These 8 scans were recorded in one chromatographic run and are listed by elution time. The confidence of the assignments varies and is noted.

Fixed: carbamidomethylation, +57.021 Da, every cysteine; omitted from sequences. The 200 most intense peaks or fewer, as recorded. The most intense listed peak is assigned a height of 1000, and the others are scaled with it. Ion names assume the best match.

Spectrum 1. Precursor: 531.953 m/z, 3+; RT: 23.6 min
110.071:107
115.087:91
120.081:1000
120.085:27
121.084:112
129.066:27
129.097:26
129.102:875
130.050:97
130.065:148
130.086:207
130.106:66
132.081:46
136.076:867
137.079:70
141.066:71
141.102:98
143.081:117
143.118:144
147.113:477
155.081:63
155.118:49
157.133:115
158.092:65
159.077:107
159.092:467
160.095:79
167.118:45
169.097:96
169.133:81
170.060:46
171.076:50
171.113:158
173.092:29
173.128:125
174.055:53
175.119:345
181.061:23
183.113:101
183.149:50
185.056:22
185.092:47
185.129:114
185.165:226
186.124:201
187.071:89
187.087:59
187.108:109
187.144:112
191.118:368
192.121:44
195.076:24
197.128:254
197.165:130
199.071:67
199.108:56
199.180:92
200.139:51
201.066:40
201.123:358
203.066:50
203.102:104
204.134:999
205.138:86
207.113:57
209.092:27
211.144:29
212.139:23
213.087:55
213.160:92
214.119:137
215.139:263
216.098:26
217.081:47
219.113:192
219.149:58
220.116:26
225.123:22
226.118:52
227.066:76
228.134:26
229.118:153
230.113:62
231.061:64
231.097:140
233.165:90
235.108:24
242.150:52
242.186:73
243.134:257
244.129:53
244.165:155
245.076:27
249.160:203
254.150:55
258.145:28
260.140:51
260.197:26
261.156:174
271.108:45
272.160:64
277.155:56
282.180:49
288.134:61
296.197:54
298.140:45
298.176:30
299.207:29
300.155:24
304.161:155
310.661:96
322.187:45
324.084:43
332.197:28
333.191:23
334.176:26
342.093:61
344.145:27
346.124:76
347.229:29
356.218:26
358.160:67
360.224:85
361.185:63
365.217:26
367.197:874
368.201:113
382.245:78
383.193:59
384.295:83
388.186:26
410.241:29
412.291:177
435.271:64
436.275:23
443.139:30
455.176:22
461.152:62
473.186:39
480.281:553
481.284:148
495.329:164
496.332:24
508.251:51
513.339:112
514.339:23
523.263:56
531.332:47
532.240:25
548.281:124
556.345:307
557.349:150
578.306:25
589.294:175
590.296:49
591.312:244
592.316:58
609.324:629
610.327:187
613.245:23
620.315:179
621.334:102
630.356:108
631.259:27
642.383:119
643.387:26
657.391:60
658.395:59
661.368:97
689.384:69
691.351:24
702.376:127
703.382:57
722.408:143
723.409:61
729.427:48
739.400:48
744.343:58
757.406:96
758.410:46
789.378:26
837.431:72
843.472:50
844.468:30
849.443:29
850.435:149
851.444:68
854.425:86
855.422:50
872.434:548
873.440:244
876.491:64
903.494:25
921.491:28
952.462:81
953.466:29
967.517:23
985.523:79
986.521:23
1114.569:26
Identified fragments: y_2 at 204.134, y_1-H2O at 129.102, y_3 at 367.197, Imm-Y at 136.076, y_5 at 609.324, y_4 at 480.281, b_8 at 872.434, y_1 at 147.113, b_8 iso1 at 873.440, y_5-H2O at 591.312, y_1-NH3 at 130.086, y_2-H2O at 186.124, y_5 iso1 at 610.327, b_4 at 412.291, b_5-H2O at 495.329, y_4 iso1 at 481.284, y_6 at 722.408, b_6 at 642.383, y_3 iso1 at 368.201, b_5 at 513.339, y_2-NH3 at 187.108, b_3-H2O²⁺ at 141.102, b_7 at 757.406, y_2 iso1 at 205.138, b_8-H2O at 854.425, a_4 at 384.295, y_8 at 952.462, b_9 at 985.523, int TED at 346.124, b_2 at 242.186, y_7 at 837.431, Imm-Y iso1 at 137.079, int DLE at 358.160, int GLT at 272.160, int TEDD at 461.152, y_6 iso1 at 723.409, y_5-H2O iso1 at 592.316, int GLT-H2O at 254.150, b_8-H2O iso1 at 855.422, b_3-NH3 at 282.180, b_7-H2O at 739.400, b_7 iso1 at 758.410, int EDDL at 473.186, b_3 at 299.207, y_8 iso1 at 953.466, int DDL at 344.145, int LEL at 356.218, b_6 iso1 at 643.387, int LYG at 334.176, b_10 at 1114.569, b_5-H2O iso1 at 496.332, b_9-H2O at 967.517, b_9 iso1 at 986.521, b_5 iso1 at 514.339
Candidate: KIGLTEDDLELYGK
Estimated probability: 99%
Runners-up: none
Bonds covered: 12 of 13

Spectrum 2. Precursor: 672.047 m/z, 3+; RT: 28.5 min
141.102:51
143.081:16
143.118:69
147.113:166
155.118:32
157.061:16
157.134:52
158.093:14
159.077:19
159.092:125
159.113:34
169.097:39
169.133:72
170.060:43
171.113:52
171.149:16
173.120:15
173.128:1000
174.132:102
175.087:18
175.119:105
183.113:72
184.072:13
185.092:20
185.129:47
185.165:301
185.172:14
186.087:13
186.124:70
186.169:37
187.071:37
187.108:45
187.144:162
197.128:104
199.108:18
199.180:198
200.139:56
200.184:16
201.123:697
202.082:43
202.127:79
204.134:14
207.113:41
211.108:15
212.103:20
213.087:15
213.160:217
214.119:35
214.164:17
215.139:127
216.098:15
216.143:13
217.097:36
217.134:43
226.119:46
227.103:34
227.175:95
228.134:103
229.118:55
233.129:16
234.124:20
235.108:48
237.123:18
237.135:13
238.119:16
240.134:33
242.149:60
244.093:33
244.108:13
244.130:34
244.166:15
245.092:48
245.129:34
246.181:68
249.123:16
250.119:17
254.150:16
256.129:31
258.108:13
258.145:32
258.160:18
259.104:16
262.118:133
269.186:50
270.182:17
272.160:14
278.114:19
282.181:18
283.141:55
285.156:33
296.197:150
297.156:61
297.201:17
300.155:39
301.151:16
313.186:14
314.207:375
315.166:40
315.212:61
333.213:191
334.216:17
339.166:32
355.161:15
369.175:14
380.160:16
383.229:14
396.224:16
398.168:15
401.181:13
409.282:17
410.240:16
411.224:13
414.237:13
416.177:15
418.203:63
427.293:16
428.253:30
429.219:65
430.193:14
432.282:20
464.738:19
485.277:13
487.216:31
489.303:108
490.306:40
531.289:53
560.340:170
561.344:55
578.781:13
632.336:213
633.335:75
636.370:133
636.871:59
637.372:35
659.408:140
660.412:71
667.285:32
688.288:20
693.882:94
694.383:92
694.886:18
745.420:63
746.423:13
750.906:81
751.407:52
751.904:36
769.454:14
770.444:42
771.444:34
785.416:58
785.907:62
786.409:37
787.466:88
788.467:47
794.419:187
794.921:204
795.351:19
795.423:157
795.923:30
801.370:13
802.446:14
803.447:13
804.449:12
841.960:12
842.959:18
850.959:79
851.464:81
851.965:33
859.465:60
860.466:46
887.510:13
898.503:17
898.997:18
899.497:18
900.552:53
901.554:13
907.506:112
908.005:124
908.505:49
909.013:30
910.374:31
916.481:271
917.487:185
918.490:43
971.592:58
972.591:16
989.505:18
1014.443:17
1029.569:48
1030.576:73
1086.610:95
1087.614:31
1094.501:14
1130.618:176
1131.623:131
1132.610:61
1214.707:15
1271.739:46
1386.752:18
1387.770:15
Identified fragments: a_2 at 173.128, b_2 at 201.123, b_3 at 314.207, int VL-CO at 185.165, int VL at 213.160, y_16²⁺ iso1 at 794.921, int LL-CO at 199.180, y_3 at 333.213, y_16²⁺ at 794.419, y_6 at 560.340, y_1 at 147.113, y_16²⁺ iso2 at 795.423, b_3-H2O at 296.197, y_7 at 659.408, y_13²⁺ at 636.370, y_18²⁺ iso1 at 908.005, y_18²⁺ at 907.506, y_5 at 489.303, int QV at 228.134, a_2 iso1 at 174.132, y_11 at 1086.610, int LL at 227.175, y_14²⁺ at 693.882, y_14²⁺ iso1 at 694.383, y_8 at 787.466, y_17²⁺ iso1 at 851.464, y_15²⁺ at 750.906, b_2 iso1 at 202.127, y_17²⁺ at 850.959, b_2-H2O at 183.113, y_7 iso1 at 660.412, int GK at 186.124, int VA-CO at 143.118, y_2 at 246.181, y_16-NH3²⁺ at 785.907, b_3 iso1 at 315.212, int LSN-H2O at 297.156, int LQ at 242.149, y_13²⁺ iso1 at 636.871, y_10 at 971.592, y_16-H2O²⁺ at 785.416, int QV-CO at 200.139, y_6 iso1 at 561.344, y_9 at 900.552, int VA at 171.113, y_15²⁺ iso1 at 751.407, int AL-CO at 157.134, y_18²⁺ iso2 at 908.505, y_8 iso1 at 788.467, int AL at 185.129, y_13 at 1271.739, int VS at 187.108, int SN at 202.082, y_8-NH3 at 770.444, int LSN at 315.166, y_5 iso1 at 490.306, int VS-H2O at 169.097, int DAL at 300.155, y_16-NH3²⁺ iso1 at 786.409, int DA at 187.071, y_15²⁺ iso2 at 751.904, y_13²⁺ iso2 at 637.372, int KD at 244.130, y_8-NH3 iso1 at 771.444, int VS-CO at 159.113, y_17²⁺ iso2 at 851.965, y_11 iso1 at 1087.614, y_16²⁺ iso3 at 795.923, y_18²⁺ iso3 at 909.013, int LLSN at 428.253, y_4 at 432.282, int DA-CO at 159.077, y_14²⁺ iso2 at 694.886, y_14 at 1386.752, y_18-H2O²⁺ iso1 at 898.997, y_18-H2O²⁺ iso2 at 899.497, b_3-H2O iso1 at 297.201, int VL iso1 at 214.164, y_18-H2O²⁺ at 898.503, b_4-H2O at 409.282, y_3 iso1 at 334.216, b_4 at 427.293, int LL-CO iso1 at 200.184, y_10 iso1 at 972.591, int N[Deamidated]GK at 301.151, int N[Deamidated]GKD at 416.177, y_12 at 1214.707, y_6-NH3²⁺ at 272.160, int LSNN[Deamidated] at 430.193, int ALQ at 313.186, y_8-H2O at 769.454, y_9 iso1 at 901.554, int SN-H2O at 184.072, y_17-H2O²⁺ at 841.960
Candidate: TVLLSNN[Deamidated]GKDALQVAGVSVK
Estimated probability: 98%
Runners-up: none
Bonds covered: 18 of 19

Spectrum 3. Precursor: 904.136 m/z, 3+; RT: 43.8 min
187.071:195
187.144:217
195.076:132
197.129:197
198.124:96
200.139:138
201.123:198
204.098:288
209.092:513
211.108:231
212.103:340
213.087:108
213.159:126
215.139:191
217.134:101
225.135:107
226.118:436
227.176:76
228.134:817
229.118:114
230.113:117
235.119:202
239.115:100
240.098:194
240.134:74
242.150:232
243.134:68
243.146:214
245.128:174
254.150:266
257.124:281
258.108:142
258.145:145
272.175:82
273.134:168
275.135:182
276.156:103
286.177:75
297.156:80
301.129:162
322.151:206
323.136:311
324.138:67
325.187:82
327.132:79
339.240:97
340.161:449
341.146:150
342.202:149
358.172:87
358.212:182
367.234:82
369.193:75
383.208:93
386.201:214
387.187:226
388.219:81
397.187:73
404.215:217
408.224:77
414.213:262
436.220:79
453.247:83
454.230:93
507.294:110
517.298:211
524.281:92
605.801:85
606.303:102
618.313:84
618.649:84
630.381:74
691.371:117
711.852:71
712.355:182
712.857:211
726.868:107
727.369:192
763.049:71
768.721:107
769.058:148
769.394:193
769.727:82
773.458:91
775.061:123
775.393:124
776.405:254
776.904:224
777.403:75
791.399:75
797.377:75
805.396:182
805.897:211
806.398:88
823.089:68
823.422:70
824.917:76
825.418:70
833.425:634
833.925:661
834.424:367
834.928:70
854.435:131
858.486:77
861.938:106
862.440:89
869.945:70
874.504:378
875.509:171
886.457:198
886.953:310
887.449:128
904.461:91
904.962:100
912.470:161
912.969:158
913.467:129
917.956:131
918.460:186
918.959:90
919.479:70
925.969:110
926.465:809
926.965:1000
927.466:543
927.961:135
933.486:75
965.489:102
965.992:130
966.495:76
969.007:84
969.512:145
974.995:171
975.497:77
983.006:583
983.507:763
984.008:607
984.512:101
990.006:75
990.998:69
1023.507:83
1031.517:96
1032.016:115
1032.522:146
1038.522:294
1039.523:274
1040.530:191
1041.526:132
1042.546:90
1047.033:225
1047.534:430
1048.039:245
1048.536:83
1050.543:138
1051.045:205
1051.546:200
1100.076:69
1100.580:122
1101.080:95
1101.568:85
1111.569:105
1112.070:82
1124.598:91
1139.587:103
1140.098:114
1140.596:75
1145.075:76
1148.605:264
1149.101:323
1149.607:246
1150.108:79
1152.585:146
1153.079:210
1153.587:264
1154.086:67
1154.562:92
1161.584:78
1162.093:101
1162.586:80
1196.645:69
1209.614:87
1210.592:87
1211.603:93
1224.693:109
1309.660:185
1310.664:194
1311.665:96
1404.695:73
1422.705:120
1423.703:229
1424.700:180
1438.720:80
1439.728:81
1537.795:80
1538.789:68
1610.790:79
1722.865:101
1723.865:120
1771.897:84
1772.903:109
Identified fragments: b_2 at 228.134, y_7 at 874.504, y_21²⁺ iso1 at 1149.101, y_15²⁺ iso1 at 886.953, int PVG at 254.150, y_21²⁺ at 1148.605, b_3 at 414.213, y_21²⁺ iso2 at 1149.607, b_2-NH3 at 211.108, y_3-NH3 at 387.187, y_3 at 404.215, y_3-H2O at 386.201, y_4 at 517.298, y_19²⁺ iso1 at 1051.045, y_19²⁺ iso2 at 1051.546, y_15²⁺ at 886.457, y_11 at 1310.664, b_17²⁺ at 918.460, int PFL at 358.212, y_7 iso1 at 875.509, b_19-H2O²⁺ iso2 at 1032.522, y_2-H2O at 258.145, a_2 at 200.139, y_19²⁺ at 1050.543, y_17²⁺ iso1 at 965.992, y_15²⁺ iso2 at 887.449, y_20²⁺ iso1 at 1100.580, b_13-H2O²⁺ at 691.371, b_19-H2O²⁺ iso1 at 1032.016, y_21-H2O²⁺ iso1 at 1140.098, y_15 iso1 at 1772.903, y_21-H2O²⁺ at 1139.587, y_2 at 276.156, y_17²⁺ at 965.489, b_19-H2O²⁺ at 1031.517, y_11 iso1 at 1311.665, y_20²⁺ iso2 at 1101.080, int WPV at 383.208, y_9 at 1124.598, b_17²⁺ iso1 at 918.959, y_15 at 1771.897, int PVGI at 367.234, y_12 iso1 at 1439.728, y_12 at 1438.720, y_13 at 1537.795, y_21²⁺ iso3 at 1150.108, y_17²⁺ iso2 at 966.495, y_21-H2O²⁺ iso2 at 1140.596, y_5 at 630.381, b_3-NH3 at 397.187, y_20²⁺ at 1100.076, y_13 iso1 at 1538.789
Candidate: LNWPVGIGTPHVQDASYPFLIQEK with an M+1 precursor
Estimated probability: 90%
Runners-up: none
Bonds covered: 15 of 23

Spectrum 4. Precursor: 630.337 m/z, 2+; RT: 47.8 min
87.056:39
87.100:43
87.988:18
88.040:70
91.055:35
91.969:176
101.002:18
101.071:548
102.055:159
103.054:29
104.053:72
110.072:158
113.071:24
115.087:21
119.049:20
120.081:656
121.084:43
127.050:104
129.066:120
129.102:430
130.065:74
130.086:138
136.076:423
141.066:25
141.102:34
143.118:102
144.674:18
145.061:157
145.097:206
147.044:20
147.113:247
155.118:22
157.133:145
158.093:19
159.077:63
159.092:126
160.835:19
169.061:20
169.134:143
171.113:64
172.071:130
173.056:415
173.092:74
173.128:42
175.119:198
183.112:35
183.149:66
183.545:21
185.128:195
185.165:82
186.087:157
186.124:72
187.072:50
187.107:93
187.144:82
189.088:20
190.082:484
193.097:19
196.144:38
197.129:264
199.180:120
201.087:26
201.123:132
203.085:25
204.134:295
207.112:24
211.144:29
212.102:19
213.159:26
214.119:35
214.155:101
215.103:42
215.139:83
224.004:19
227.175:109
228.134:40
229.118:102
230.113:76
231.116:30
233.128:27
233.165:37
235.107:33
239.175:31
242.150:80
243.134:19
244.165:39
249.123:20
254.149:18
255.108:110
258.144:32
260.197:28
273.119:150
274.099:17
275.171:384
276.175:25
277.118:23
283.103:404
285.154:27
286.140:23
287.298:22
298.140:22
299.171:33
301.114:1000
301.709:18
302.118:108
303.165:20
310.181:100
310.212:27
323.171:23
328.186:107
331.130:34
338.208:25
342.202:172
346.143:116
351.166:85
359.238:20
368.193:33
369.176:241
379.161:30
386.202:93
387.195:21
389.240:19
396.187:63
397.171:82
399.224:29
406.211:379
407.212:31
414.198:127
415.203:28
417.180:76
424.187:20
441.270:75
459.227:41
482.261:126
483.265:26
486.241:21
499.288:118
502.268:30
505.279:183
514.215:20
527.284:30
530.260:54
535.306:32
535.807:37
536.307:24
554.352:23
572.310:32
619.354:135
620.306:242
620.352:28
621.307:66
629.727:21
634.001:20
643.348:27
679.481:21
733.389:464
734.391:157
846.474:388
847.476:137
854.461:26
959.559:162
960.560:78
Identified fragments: b_3 at 301.114, Imm-Q at 101.071, y_7 at 733.389, y_1-H2O at 129.102, b_2 at 173.056, b_3-H2O at 283.103, y_8 at 846.474, y_3 at 275.171, y_4 at 406.211, y_2 at 204.134, y_1 at 147.113, y_6 at 620.306, y_5 at 505.279, int LLD at 342.202, y_9 at 959.559, y_7 iso1 at 734.391, a_2 at 145.061, a_3 at 273.119, y_1-NH3 at 130.086, y_8 iso1 at 847.476, b_4 at 414.198, a_5 at 499.288, int DVM at 346.143, b_3 iso1 at 302.118, int LDV at 328.186, a_4 at 386.202, y_2-NH3 at 187.107, b_4-NH3 at 397.171, y_9 iso1 at 960.560, int DVMA at 417.180, int LLDV at 441.270, y_2-H2O at 186.124, Imm-M at 104.053, a_1 at 88.040, y_6 iso1 at 621.307, b_4-H2O at 396.187, int LDVM at 459.227, y_10-H2O²⁺ iso1 at 535.807, int GQI at 299.171, y_3-NH3 at 258.144, y_10-H2O²⁺ at 535.306, y_4 iso1 at 407.212, b_5 at 527.284, b_4 iso1 at 415.203, b_8 at 854.461, y_3 iso1 at 276.175, y_10-H2O²⁺ iso2 at 536.307
Candidate: N[Deamidated]GQILLDVMAGK
Estimated probability: 98%
Runners-up: none
Bonds covered: 10 of 11

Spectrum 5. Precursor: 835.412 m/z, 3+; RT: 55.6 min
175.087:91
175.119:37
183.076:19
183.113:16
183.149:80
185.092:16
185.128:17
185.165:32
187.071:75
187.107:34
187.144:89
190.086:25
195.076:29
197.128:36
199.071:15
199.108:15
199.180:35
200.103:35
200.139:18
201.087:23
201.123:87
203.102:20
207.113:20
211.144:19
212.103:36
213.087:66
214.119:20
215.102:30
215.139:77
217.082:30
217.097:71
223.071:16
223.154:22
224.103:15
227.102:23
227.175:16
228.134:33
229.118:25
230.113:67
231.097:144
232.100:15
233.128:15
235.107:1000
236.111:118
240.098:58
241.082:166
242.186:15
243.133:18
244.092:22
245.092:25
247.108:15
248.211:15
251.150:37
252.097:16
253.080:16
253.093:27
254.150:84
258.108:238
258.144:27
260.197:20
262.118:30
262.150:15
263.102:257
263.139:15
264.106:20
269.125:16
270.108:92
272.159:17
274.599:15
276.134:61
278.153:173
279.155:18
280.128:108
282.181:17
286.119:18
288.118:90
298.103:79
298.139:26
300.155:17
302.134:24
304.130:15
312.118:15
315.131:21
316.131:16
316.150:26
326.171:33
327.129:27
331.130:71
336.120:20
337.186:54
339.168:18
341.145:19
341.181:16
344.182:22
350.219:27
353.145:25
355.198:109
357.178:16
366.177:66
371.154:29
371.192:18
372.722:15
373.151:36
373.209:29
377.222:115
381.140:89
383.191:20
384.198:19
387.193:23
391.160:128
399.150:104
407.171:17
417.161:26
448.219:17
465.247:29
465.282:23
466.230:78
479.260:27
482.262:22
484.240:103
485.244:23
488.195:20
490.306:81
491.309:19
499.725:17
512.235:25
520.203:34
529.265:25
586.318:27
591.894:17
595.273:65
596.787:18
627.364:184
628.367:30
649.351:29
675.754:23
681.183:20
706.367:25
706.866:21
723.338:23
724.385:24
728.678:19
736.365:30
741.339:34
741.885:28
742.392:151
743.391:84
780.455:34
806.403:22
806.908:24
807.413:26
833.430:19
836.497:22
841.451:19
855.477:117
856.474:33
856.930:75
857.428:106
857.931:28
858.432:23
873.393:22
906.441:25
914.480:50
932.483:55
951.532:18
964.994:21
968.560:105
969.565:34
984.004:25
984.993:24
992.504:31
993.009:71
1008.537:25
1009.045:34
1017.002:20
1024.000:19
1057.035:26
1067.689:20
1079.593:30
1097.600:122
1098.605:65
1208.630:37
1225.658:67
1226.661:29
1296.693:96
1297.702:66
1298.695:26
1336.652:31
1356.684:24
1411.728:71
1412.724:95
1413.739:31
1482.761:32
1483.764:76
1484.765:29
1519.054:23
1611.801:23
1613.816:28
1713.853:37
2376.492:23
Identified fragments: a_2 at 235.107, b_2 at 263.102, int QE at 258.108, y_5 at 627.364, y_2 at 278.153, y_6 at 742.392, int TE at 231.097, y_9 at 1097.600, a_2 iso1 at 236.111, y_7 at 855.477, y_3 at 377.222, b_5-H2O²⁺ at 280.128, y_15²⁺ iso1 at 857.428, y_8 at 968.560, y_11 at 1296.693, y_12 iso1 at 1412.724, int EGT-H2O at 270.108, int EGT at 288.118, int TL-CO at 187.144, int ID-CO at 201.123, int GTL-H2O at 254.150, y_6 iso1 at 743.391, y_4 at 490.306, int TL at 215.139, y_13 iso1 at 1483.764, int EG at 187.071, y_15²⁺ at 856.930, y_12 at 1411.728, y_18²⁺ iso1 at 993.009, int QE-CO at 230.113, y_10 at 1225.658, int TE-H2O at 213.087, y_11 iso1 at 1297.702, int IDH at 366.177, y_9 iso1 at 1098.605, b_11-H2O²⁺ at 595.273, int QE-H2O at 240.098, int HL at 251.150, y_10-NH3 at 1208.630, int TL-H2O at 197.128, int LI-CO at 199.180, int AQ at 200.103, y_8 iso1 at 969.565, int LTE-H2O at 326.171, y_7 iso1 at 856.474, y_13 at 1482.761, y_18²⁺ at 992.504, y_12 iso2 at 1413.739, y_5 iso1 at 628.367, y_9-H2O at 1079.593, y_10 iso1 at 1226.661, y_13 iso2 at 1484.765, int GTLT at 373.209, int DHLV at 465.247, y_15²⁺ iso2 at 857.931, y_13²⁺ at 741.885, int KE at 258.144, int DH at 253.093, int HLV at 350.219, int LIDH at 479.260, int TEAD at 417.161, y_19²⁺ at 1057.035, y_14²⁺ iso2 at 807.413, y_11 iso2 at 1298.695, y_12²⁺ at 706.367, int ID at 229.118, b_2-H2O at 245.092, int TEA at 302.134, y_6-H2O at 724.385, y_14²⁺ iso1 at 806.908, b_7-H2O²⁺ at 387.193, int EA at 201.087, y_15²⁺ iso3 at 858.432, y_14 at 1611.801, int LTE at 344.182, y_14²⁺ at 806.403, int HL-CO at 223.154, y_12²⁺ iso1 at 706.866, int DAQ at 315.131, b_2 iso1 at 264.106, int TE-CO at 203.102, int EA-H2O at 183.076, y_4 iso1 at 491.309, int EL at 243.133, y_2 iso1 at 279.155, y_8-NH3 at 951.532, int QEL at 371.192, int GTL at 272.159, int LI at 227.175, int TE iso1 at 232.100
Candidate: DFKEGTLTEADAQELIDHLVMK with an M+1 precursor
Estimated probability: 90%
Runners-up: none
Bonds covered: 17 of 21

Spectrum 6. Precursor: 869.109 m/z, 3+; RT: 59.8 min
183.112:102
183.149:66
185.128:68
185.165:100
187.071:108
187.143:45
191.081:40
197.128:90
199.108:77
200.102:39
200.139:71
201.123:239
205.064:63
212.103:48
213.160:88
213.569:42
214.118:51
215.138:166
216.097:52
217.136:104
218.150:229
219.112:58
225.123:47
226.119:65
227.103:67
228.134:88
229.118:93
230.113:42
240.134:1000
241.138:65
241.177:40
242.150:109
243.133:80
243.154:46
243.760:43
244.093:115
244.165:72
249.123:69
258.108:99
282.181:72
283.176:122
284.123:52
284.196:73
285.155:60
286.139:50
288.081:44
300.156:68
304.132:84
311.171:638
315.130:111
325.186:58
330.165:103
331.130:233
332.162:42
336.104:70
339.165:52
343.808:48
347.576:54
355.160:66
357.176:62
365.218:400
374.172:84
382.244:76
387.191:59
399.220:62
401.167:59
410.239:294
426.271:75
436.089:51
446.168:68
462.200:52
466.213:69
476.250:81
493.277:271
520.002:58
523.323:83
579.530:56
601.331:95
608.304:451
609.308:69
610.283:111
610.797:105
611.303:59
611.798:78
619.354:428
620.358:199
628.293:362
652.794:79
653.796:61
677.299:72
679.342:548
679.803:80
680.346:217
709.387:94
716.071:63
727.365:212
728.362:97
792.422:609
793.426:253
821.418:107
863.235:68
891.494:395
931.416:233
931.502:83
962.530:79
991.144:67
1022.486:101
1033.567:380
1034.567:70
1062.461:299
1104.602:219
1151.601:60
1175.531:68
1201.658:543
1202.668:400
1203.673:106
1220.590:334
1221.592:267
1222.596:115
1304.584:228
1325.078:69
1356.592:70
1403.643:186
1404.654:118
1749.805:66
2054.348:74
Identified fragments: int PAA at 240.134, int PAAA at 311.171, y_7 at 792.422, y_6 at 679.342, y_12 at 1201.658, y_5 at 608.304, y_12 iso1 at 1202.668, y_3 at 365.218, y_8 at 891.494, y_10 at 1033.567, int PAAAV at 410.239, y_4 at 493.277, y_7 iso1 at 793.426, y_2-NH3 at 201.123, y_2 at 218.150, y_11 at 1104.602, y_6 iso1 at 680.346, int ADQ at 315.130, int AAV at 242.150, y_12 iso2 at 1203.673, y_3²⁺ at 183.112, y_12²⁺ at 601.331, int MIE at 374.172, int PAAAVL at 523.323, y_4-NH3 at 476.250, y_9 at 962.530, int AVL at 284.196, y_2-H2O at 200.139, y_10 iso1 at 1034.567, y_5 iso1 at 609.308, int LAD at 300.156, int PAA iso1 at 241.138, int LQ[Deamidated]VG at 399.220, b_4 at 401.167, int ADQF at 462.200, int AAA at 214.118, b_3 at 286.139, int AAV iso1 at 243.154, int GDD at 288.081
Candidate: IGDDLQ[Deamidated]VGMMIEVPAAAVLADQFAK with an M+2 precursor
Estimated probability: 70%
Runners-up: IGDDLQVGMMIEVPAAAVLADQFAK with an M+3 precursor 20%
The 1 Da shift has two readings: isotope or deamidation.

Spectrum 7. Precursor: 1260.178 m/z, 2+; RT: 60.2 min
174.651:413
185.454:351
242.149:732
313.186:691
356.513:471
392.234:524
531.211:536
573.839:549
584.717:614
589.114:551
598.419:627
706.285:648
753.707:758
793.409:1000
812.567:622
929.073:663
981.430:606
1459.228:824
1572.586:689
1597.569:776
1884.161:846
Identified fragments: y_7 at 793.409, b_3 at 242.149, b_4 at 313.186
Candidate: GIAASDGIAIAPAYLLVEPDLSFSK with an M+1 precursor
Estimated probability: 40%
Runners-up: none

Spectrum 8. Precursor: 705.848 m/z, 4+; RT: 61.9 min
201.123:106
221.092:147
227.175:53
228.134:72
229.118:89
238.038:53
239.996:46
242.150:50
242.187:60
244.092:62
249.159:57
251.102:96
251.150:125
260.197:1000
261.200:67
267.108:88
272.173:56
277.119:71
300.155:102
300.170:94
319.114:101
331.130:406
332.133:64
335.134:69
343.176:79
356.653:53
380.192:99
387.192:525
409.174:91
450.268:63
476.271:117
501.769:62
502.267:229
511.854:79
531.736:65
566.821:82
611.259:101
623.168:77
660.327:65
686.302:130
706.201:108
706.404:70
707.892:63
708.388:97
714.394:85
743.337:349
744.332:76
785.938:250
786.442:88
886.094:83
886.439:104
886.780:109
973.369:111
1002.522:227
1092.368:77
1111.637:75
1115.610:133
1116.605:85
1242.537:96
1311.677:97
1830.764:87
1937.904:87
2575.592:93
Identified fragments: y_2 at 260.197, y_13²⁺ at 785.938, y_8²⁺ iso1 at 502.267, y_8 at 1002.522, b_2 at 221.092, y_9 at 1115.610, y_4 at 476.271, int LHE at 380.192, y_11²⁺ iso1 at 708.388, y_13²⁺ iso1 at 786.442, y_9 iso1 at 1116.605, y_23³⁺ at 886.094, int GVW at 343.176, b_3 at 335.134, y_2 iso1 at 261.200, y_11²⁺ at 707.892, y_8²⁺ at 501.769, y_2-H2O at 242.187
Candidate: YGNDDDRADNIGVWLLHEFLTDIK with an M+1 precursor
Estimated probability: 80%
Runners-up: YGNDDDRADN[Deamidated]IGVWLLHEFLTDIK 5%
The 1 Da shift has two readings: isotope or deamidation.

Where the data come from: Proteins were cut into peptides with trypsin. The spectra come from Q Exactive, and fragmentation was by HCD.